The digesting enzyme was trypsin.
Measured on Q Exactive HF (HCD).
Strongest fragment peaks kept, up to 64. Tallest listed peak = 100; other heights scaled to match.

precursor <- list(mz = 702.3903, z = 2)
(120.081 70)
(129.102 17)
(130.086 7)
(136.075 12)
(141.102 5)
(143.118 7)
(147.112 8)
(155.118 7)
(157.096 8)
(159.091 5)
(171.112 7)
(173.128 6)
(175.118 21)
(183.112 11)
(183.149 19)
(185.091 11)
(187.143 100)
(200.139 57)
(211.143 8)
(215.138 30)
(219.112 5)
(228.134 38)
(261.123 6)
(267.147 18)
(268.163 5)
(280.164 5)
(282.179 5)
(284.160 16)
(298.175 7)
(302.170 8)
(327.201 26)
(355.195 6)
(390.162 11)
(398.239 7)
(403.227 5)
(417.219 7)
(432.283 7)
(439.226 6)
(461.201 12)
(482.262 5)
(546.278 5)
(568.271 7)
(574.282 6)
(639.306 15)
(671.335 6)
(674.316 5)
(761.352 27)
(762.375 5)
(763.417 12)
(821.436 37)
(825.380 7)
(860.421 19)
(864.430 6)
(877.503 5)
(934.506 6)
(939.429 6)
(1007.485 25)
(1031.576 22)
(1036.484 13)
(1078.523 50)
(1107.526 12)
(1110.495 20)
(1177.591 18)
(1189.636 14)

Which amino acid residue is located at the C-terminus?
Lysine, symbol K.

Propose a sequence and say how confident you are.
TISAPLPYEALTK (0.99)

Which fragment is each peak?
y1-H2O	129.102
y1-NH3	130.086
immonium Y	136.075
y1	147.112
a2	187.143
b2	215.138
int(APL)	282.179
b3-H2O	284.160
b3	302.170
b4-H2O	355.195
int(PYE)	390.162
y4	432.283
int(PYEA)	461.201
int(PYEAL)	574.282
int(PLPYEA)	671.335
y7	821.436
y9	1031.576
y11	1189.636
Likely co-fragmented peptide: NLVAFVSQEAGNR/2 at m/z 702.86, with y1 175.118, b2 228.134, b3 327.201, b4 398.239, y4 417.219, y6 674.316, y7 761.352, y8 860.421, y9 1007.485, y10 1078.523, y11 1177.591